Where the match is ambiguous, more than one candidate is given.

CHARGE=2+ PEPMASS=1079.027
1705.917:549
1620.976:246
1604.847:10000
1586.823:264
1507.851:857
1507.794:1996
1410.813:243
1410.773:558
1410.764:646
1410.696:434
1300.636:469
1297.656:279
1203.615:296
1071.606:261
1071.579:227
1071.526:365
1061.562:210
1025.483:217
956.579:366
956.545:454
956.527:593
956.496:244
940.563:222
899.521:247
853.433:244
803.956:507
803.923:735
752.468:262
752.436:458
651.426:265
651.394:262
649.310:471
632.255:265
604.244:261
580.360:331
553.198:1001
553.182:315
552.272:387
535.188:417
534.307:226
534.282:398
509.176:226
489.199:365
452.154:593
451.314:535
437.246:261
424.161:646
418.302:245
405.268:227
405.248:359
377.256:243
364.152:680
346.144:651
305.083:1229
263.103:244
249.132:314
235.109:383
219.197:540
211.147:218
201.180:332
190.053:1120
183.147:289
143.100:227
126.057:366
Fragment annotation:
- 190.053: b1
- 235.109: int. DF-28
- 263.103: int. DF
- 305.083: b2
- 364.152: int. DFT
- 405.248: int. PPPI
- 424.161: a3
- 451.314: y1
- 452.154: b3
- 489.199: b4-64
- 535.188: b4-18
- 553.198: b4
- 580.360: y2
- 651.394: y3
- 752.436: y4
- 899.521: y5
- 956.527: y6
- 1071.579: y7
- 1410.764: y10
- 1507.794: y11
- 1586.823: y12-18
- 1604.847: y12
- 1705.917: y13
Suggested sequence: (ac)-M(ox)DFTPPPIEDGFTAEK(itraq8), 99%
Modifications: acetylation on the N-terminus, oxidation on M1 and an iTRAQ 8-plex tag on K16 | Elemental formula: C90[13C]7H145N20[15N]O32S | Calculated monoisotopic mass: 2156.0290 Da | Intensity explained: 62% | Cleavages seen: 13 of 15 | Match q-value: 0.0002

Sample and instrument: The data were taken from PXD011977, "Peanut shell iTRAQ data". In terms of species, the sample is from Arachis hypogaea. Sample conditions: run type: fraction series; material: shell; extract: high-pH reversed-phase peptide fraction; itraq channels: mixed treatment conditions. Digestion: trypsin. Acquisition was done on TripleTOF 5600.